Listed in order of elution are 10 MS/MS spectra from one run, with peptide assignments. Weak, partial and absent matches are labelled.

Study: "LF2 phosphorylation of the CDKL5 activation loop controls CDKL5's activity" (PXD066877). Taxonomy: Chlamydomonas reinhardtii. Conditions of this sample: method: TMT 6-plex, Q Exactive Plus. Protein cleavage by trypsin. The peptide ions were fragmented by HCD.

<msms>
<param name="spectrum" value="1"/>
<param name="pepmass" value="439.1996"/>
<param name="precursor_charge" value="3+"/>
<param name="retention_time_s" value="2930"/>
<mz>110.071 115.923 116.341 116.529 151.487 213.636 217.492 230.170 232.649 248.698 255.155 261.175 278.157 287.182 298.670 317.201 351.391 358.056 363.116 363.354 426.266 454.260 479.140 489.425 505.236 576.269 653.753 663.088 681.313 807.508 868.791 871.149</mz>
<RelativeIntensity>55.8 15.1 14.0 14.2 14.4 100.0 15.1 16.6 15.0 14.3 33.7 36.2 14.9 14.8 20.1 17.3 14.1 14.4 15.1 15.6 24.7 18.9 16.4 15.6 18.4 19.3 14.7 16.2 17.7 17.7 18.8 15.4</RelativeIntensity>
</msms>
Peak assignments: b1 (317.201) | b2 (454.260) | b3++ (278.157) | y5-H3PO4 (505.236) | y6-H3PO4 (576.269) | a2 (426.266) | Imm-H (110.071) | tag ion (230.170)
Match: [+229.1629]-SHTSASSS[+79.9663]SR, 10%; alternatively [+229.1629]-SHTSASS[+79.9663]SSR, 5%; alternatively [+229.1629]-SHTSASSSS[+79.9663]R, 5%; alternatively [+229.1629]-SHTSAS[+79.9663]SSSR, 5%; alternatively other, 75%
The site of the modification is ambiguous.

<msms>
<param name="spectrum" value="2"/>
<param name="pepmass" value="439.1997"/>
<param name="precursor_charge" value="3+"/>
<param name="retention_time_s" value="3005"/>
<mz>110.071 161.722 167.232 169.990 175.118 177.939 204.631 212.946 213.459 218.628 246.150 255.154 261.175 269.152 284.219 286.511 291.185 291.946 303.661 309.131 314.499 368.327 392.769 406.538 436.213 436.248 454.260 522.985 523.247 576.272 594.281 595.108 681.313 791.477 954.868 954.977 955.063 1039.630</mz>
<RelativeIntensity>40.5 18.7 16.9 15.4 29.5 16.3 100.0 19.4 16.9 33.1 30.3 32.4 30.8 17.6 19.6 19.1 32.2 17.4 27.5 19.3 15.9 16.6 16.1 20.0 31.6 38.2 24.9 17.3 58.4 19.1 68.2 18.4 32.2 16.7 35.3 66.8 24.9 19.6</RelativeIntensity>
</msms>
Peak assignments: y1 (175.118) | y4 (436.213) | y5 (523.247) | y6 (594.281) | y7 (681.313) | y6-H2O (576.272) | b2-H3PO4 (436.248) | b2-H3PO4++ (218.628) | b3-H3PO4++ (269.152) | b3-H2O++ (309.131) | precursor-H3PO4+++ (406.538) | Imm-H (110.071)
Match: [+229.1629]-S[+79.9663]HTSASSSSR, 70%; alternatively [+229.1629]-SHT[+79.9663]SASSSSR, 25%
The site of the modification is ambiguous.

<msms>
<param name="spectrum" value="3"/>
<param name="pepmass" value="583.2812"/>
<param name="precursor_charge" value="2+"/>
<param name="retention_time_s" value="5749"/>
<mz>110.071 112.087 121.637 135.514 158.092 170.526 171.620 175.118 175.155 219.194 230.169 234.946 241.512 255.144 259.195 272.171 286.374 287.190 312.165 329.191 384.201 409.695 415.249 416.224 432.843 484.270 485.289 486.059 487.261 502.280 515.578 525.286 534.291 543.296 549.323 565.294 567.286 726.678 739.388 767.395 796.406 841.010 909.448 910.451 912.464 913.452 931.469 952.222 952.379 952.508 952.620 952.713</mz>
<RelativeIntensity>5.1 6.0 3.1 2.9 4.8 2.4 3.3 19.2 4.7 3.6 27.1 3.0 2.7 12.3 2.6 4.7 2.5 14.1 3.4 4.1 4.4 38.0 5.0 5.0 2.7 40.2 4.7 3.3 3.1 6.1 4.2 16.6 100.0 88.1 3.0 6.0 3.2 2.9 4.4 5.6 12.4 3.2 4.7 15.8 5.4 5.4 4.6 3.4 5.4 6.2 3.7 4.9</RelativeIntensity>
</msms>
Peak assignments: y1 (175.118) | y2 (272.171) | y3 (329.191) | y4 (416.224) | y5 (487.261) | b1 (287.190) | b2 (415.249) | y1-NH3 (158.092) | y2-NH3 (255.144) | y3-NH3 (312.165) | y6-NH3 (567.286) | b3-H3PO4 (484.270) | b6-H3PO4 (739.388) | b7-H3PO4 (796.406) | a1 (259.195) | precursor-H3PO4++ (534.291) | Imm-R-NH3 (112.087) | tag ion (230.169)
Match: [+229.1629]-GQS[+79.9663]PASGPR, 99%
Chemical formula: C42[13C]4H78N14[15N]O18P | Bonds covered: 7 of 8

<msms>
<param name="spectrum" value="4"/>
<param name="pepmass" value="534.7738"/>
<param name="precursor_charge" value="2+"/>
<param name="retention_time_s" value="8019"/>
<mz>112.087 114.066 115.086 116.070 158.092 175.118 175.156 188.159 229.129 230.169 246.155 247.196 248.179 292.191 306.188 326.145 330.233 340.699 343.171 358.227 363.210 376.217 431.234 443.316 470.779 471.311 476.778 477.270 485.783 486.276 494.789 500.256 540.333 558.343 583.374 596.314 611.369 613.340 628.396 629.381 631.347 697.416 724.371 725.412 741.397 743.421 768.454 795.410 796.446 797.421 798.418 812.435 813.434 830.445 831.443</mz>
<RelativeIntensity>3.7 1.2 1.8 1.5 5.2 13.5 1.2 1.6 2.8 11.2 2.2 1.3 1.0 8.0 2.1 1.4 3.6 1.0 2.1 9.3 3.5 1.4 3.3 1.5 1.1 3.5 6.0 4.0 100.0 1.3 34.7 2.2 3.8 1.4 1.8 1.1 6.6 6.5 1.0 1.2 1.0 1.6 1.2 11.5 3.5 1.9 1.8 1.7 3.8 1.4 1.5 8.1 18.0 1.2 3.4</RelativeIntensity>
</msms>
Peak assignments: y1 (175.118) | y2 (246.155) | y4 (431.234) | b1 (358.227) | b2 (471.311) | y1-NH3 (158.092) | y2-NH3 (229.129) | y3-NH3 (343.171) | y5-H3PO4 (500.256) | y6-H3PO4 (613.340) | b3-H3PO4 (540.333) | b4-H3PO4 (611.369) | b5-H3PO4 (725.412) | b6-H3PO4 (796.446) | a1 (330.233) | a2 (443.316) | precursor-H3PO4++ (485.783) | Imm-R-NH3 (112.087) | tag ion (230.169)
Match: [+229.1629]-QLS[+79.9663]ANAR, 95%
Chemical formula: C38[13C]4H75N13[15N]O16P | Bonds covered: 5 of 6

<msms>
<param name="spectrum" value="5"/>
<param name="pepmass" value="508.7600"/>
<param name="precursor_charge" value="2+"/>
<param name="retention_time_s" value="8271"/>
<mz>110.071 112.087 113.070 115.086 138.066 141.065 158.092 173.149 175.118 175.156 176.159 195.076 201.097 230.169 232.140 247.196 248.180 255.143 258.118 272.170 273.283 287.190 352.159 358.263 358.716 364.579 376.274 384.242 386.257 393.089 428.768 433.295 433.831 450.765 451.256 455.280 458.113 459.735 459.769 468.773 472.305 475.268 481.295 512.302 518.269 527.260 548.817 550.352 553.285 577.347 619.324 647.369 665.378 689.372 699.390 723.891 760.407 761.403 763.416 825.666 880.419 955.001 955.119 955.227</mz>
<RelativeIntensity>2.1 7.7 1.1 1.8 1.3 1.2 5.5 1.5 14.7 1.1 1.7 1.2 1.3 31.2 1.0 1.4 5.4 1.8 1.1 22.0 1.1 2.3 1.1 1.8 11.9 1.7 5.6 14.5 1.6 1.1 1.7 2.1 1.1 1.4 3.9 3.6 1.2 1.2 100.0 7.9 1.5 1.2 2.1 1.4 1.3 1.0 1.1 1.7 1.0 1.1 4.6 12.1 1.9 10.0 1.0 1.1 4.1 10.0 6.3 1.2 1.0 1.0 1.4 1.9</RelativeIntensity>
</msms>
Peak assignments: y1 (175.118) | y2 (272.170) | b1 (287.190) | b2 (384.242) | b3 (481.295) | y1-NH3 (158.092) | y2-NH3 (255.143) | b5-H3PO4 (647.369) | precursor-H3PO4++ (459.769) | Imm-R-NH3 (112.087) | tag ion (230.169)
Match: [+229.1629]-GPPPS[+79.9663]PR, 45%; alternatively other, 55%

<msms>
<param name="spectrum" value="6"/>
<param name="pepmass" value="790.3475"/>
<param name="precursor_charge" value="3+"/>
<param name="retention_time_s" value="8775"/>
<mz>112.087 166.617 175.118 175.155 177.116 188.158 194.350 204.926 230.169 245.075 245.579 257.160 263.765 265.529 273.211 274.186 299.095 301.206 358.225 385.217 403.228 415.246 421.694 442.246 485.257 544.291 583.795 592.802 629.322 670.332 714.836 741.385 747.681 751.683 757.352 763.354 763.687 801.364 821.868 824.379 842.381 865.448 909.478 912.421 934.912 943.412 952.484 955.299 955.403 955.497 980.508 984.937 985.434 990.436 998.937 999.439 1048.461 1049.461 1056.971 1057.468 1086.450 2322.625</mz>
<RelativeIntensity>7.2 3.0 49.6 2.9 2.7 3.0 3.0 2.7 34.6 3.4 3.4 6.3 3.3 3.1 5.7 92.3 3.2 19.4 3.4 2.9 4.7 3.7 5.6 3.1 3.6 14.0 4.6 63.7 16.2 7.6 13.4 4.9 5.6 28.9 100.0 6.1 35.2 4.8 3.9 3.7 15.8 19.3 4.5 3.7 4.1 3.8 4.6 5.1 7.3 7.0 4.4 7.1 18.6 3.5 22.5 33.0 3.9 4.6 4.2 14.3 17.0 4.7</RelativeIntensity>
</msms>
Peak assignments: no assignments
Match: no confident match

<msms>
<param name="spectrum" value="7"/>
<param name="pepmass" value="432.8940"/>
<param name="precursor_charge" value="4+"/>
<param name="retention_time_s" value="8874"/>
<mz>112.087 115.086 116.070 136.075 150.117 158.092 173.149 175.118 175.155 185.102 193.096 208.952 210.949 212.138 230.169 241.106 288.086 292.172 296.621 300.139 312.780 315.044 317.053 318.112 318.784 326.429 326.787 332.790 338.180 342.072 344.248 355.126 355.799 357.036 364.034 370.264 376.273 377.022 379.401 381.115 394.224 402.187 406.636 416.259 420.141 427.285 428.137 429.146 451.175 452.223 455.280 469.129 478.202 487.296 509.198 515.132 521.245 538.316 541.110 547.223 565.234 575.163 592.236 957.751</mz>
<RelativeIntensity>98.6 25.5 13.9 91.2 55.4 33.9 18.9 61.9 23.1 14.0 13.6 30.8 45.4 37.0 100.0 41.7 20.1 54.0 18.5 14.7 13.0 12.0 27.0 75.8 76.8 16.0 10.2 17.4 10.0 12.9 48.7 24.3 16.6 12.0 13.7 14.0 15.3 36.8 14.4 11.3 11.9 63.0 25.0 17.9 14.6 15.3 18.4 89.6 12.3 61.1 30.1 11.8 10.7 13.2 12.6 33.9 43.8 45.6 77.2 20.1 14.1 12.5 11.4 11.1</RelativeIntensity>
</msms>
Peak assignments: no assignments
Match: no peptide assigned

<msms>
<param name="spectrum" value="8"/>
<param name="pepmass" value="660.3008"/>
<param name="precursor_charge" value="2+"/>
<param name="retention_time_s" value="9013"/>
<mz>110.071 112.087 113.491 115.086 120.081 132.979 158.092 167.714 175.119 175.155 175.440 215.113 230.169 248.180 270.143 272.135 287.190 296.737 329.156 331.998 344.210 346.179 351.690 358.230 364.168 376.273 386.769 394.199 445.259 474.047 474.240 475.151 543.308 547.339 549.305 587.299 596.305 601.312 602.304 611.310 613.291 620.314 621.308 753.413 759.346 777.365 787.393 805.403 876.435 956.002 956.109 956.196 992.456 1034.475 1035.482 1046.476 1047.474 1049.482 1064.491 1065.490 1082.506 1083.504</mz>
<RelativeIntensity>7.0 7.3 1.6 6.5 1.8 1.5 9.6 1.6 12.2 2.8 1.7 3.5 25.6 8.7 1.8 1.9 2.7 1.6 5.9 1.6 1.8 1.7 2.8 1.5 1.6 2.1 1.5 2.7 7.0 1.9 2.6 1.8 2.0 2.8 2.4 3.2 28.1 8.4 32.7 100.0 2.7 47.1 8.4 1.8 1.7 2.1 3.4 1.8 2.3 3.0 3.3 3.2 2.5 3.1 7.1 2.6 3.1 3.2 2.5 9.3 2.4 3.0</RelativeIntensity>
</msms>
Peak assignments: y1 (175.119) | y4 (346.179) | y6 (474.240) | y7 (621.308) | b1 (287.190) | b2 (344.210) | b3 (445.259) | y1-NH3 (158.092) | y2-NH3 (215.113) | y3-NH3 (272.135) | y4-NH3 (329.156) | y9-H3PO4 (777.365) | b5-H3PO4 (601.312) | b7-H3PO4 (805.403) | b8-H3PO4 (876.435) | precursor-H3PO4++ (611.310) | Imm-R-NH3 (112.087) | Imm-F (120.081) | tag ion (230.169)
Match: [+229.1629]-GGTS[+79.9663]SFGAGGGR, 50%; alternatively [+229.1629]-GGTSS[+79.9663]FGAGGGR, 45%
The site of the modification is ambiguous.

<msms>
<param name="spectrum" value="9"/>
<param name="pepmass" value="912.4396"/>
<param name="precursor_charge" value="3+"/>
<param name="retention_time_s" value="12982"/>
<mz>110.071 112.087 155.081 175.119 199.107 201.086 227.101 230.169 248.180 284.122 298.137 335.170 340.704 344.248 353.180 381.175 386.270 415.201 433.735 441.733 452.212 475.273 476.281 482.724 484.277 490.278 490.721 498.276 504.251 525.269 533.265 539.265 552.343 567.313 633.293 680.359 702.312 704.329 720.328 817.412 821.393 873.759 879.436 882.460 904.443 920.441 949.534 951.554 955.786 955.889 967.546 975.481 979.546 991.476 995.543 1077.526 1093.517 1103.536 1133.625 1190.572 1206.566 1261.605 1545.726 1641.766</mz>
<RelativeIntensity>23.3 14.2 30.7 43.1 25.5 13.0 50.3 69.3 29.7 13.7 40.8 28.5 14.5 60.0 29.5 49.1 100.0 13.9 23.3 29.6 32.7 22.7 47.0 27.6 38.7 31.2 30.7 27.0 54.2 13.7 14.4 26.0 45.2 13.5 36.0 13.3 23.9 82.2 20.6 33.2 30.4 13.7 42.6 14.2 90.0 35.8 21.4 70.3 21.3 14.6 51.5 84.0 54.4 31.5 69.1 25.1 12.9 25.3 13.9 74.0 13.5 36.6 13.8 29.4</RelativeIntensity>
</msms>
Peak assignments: no assignments
Match: not identified

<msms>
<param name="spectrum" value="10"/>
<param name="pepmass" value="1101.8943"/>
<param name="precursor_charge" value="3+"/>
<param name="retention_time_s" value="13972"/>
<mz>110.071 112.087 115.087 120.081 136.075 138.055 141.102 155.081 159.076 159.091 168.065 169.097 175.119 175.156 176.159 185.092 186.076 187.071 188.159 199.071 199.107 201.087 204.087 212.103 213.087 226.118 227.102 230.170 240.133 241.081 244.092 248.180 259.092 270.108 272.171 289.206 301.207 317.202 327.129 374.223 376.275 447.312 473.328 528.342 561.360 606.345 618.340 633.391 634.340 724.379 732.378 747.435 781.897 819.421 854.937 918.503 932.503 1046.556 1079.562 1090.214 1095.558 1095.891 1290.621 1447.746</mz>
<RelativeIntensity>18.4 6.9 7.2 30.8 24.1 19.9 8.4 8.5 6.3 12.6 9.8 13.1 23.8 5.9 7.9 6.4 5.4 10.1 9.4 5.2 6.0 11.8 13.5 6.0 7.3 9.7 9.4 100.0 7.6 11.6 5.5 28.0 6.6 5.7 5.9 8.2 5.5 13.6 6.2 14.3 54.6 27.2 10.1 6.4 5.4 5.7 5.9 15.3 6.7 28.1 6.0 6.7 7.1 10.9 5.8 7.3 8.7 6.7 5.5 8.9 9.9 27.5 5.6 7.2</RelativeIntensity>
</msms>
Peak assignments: no assignments
Match: unidentified